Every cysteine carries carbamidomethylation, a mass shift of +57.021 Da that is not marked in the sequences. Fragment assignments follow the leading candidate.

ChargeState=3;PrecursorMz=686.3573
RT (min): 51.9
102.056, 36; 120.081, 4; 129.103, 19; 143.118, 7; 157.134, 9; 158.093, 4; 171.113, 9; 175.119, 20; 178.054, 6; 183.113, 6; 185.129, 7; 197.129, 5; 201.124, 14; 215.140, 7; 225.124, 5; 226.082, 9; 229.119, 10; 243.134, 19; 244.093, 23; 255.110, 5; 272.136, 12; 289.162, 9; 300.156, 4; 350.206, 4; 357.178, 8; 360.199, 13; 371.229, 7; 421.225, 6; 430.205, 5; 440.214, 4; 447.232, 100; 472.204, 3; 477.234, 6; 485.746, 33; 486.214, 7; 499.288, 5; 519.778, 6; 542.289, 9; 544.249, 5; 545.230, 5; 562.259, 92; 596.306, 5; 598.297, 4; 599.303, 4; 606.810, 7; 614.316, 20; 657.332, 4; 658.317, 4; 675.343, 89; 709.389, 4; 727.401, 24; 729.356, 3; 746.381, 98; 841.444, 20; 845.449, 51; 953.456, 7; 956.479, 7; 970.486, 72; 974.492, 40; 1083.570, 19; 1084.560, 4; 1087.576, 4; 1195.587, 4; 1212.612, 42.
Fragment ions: y1 (175.12) | y2 (289.16) | y3 (360.20) | y4 (447.23) | y5 (562.26) | y6 (675.34) | y7 (746.38) | y8 (845.45) | y9 (974.49) | y10 (1087.58) | b3 (371.23) | b4 (499.29) | b5 (614.32) | b6 (727.40) | b7 (841.44) | b7++ (421.23) | b8 (970.49) | b8++ (485.75) | b9 (1083.57) | b9++ (542.29) | b10 (1212.61) | b10++ (606.81) | y1-NH3 (158.09) | y2-NH3 (272.14) | y4-NH3 (430.21) | y5-H2O (544.25) | y5-NH3 (545.23) | y6-H2O (657.33) | y6-NH3 (658.32) | y7-NH3 (729.36) | y9-H2O (956.48) | b5-H2O (596.31) | b6-H2O (709.39) | b8-NH3 (953.46) | b8-NH3++ (477.23) | b10-NH3 (1195.59) | b10-NH3++ (598.30) | int. VA-CO (143.12) | int. AL-CO (157.13) | int. VA (171.11) | int. AL (185.13) | int. DI-CO (201.12) | int. LE-CO (215.14) | int. LE-H2O (225.12) | int. DI (229.12) | int. LE (243.13) | int. QD (244.09) | int. EVA (300.16) | int. QDI (357.18) | int. DINE (472.20) | imm. E (102.06)
Proposed peptides:
  KLEQDINELEVALDSANR, 0.99
Mass error: +3.1 ppm
Share of listed intensity explained: 92%
Cleavages seen: 15 of 17
Precursor neutral mass: 2056.050 Da
Residues whose order the peaks leave open: K1-E3

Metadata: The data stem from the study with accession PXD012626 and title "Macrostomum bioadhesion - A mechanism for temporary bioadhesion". Species: Macrostomum lignano. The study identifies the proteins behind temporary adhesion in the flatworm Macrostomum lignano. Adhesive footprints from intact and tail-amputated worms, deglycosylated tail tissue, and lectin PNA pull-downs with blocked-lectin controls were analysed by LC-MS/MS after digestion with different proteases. Recorded for this sample: strain: DV1; material: tail tissue; extract: deglycosylated. Proteins were cut into peptides with trypsin. Acquisition: HCD on Q Exactive.